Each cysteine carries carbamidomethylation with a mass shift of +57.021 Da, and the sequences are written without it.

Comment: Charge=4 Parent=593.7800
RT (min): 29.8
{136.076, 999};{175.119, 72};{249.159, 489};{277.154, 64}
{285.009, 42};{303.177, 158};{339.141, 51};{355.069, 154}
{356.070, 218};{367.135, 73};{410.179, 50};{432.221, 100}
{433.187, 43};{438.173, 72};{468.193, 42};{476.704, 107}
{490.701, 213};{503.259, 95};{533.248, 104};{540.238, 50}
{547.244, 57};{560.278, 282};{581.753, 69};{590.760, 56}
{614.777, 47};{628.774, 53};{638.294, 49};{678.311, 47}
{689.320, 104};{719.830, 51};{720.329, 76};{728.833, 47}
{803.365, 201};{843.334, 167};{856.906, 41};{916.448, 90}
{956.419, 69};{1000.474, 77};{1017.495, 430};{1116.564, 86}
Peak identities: y(1) at 175.119, y(2) at 303.177, y(3) at 432.221, y(4) at 503.259, y(5) at 560.278, y(6) at 689.320, y(7) at 803.365, y(8) at 916.448, y(9) at 1017.495, y(10) at 1116.564, b(2) at 277.154, b(12)++ at 628.774, b(13)++ at 678.311, b(14)++ at 728.833, y(9)-NH3 at 1000.474, y(16)-NH3++ at 856.906, b(14)-H2O++ at 719.830, a(2) at 249.159, DGGH internal at 367.135, imm(Y) at 136.076, b(14)-H2O++ isotope at 720.329
First choice: YLDGGHASGFNHVTINEGAEQR
Est. probability: 99%
PTMs: none | Molecular formula: C101H150N32O35 | Calculated monoisotopic mass: 2371.0941 Da | Error: -1.4 ppm | Intensity explained: 69% | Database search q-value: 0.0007 | Precursor neutral mass: 2371.091 Da | Residues the ladder does not order: Y1-L2, D3-H12

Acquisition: Protease used: trypsin. Data acquired on Orbitrap Fusion.